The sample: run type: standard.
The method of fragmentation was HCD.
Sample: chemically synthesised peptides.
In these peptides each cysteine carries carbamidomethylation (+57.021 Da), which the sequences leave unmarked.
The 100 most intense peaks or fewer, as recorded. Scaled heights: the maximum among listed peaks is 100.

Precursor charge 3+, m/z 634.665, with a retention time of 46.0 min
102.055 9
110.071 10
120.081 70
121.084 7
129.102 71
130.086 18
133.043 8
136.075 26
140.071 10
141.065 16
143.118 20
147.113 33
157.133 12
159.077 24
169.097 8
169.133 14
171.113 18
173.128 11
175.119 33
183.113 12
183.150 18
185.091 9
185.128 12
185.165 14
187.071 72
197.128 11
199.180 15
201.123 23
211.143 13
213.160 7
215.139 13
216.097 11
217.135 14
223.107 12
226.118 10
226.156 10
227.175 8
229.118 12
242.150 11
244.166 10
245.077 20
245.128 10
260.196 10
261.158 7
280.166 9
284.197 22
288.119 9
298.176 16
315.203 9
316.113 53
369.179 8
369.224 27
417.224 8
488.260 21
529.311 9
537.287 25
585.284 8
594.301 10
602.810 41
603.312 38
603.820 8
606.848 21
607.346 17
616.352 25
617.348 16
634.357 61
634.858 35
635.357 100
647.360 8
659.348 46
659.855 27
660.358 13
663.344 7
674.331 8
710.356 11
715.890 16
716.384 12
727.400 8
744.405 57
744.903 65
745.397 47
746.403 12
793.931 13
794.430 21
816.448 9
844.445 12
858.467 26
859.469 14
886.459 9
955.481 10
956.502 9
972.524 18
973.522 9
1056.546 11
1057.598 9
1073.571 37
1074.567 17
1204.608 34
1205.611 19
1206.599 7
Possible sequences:
* ADEVGLIMTNLEKANQR: 99%
PTMs: none | Calculated monoisotopic mass: 1900.9677 Da | Matched intensity: 42% | Cleavages seen: 13 of 16 | Stretches of unproven order: A1-D2, L11-E12, N15-Q16
Ion assignments: [(102.055, "imm(E)"), (159.077, "a2"), (175.119, "y1"), (187.071, "b2"), (284.197, "GLI internal"), (288.119, "a3"), (316.113, "b3"), (417.224, "y3"), (488.260, "y4"), (537.287, "y9++"), (585.284, "b6"), (594.301, "y10-NH3++"), (602.810, "y10++"), (603.312, "y10++ 13C"), (616.352, "y5"), (659.348, "y11++"), (659.855, "y11++ 13C"), (660.358, "y11++ 13C2"), (715.890, "y12++"), (744.405, "y13++"), (744.903, "y13++ 13C"), (793.931, "y14++"), (794.430, "y14++ 13C"), (858.467, "y7"), (859.469, "y7 13C"), (955.481, "y8-NH3"), (972.524, "y8"), (973.522, "y8 13C"), (1056.546, "y9-NH3"), (1073.571, "y9"), (1074.567, "y9 13C"), (1204.608, "y10"), (1205.611, "y10 13C")]